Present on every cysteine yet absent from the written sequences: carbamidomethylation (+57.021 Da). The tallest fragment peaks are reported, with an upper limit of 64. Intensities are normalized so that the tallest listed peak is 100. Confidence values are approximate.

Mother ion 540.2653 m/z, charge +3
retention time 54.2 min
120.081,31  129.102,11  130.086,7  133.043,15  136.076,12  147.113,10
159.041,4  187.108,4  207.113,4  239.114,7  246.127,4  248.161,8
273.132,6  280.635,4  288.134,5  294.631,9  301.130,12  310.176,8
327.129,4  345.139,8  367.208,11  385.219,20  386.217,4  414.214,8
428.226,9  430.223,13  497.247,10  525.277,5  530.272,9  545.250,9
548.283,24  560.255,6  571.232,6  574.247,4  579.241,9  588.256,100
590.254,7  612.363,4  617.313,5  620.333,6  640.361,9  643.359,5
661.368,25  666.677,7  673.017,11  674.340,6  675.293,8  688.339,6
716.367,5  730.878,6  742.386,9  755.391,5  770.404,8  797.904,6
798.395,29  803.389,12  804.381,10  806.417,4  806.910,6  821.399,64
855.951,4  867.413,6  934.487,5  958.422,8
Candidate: (carb)-DLRCPLCLYHTK
Confidence in the match: 99%
PTMs: carbamylation on the N-terminus
Chemical formula: C69H111N21O20S2
Calculated mass: 1617.7756 Da
Error: -0.9 ppm
Explained intensity: 66%
Species: Homo sapiens
Measured neutral mass: 1617.774 Da
Residues whose order the peaks leave open: none
Peak assignments: y_1 = 147.113, y_2 = 248.161, y_3 = 385.219, y_4 = 548.283, y_5 = 661.368, y_6 = 821.399, y_7 = 934.487, y_10 2+ = 674.340, y_11 2+ = 730.878, b_1 = 159.041, b_3 = 428.226, b_4 = 588.256, b_4 2+ = 294.631, b_6 = 798.395, b_7 = 958.422, y_1-H2O = 129.102, y_1-NH3 = 130.086, y_3-H2O = 367.208, y_4-H2O = 530.272, y_5-H2O = 643.359, y_6-H2O = 803.389, b_4-NH3 = 571.232, a_6 = 770.404, int. HT = 239.114, int. YH = 301.130, int. LYH = 414.214, int. LRC = 430.223, int. CLYH = 574.247, C(cam) immonium = 133.043, Y immonium = 136.076

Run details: This sample is of Homo sapiens origin. Sample details: strain: U2OS; treatment: hydroxyurea; time: 2 h; extract: His10-SUMO-2 conjugate purification (denaturing). Peptides were produced with trypsin as the protease. Ion dissociation was performed by HCD.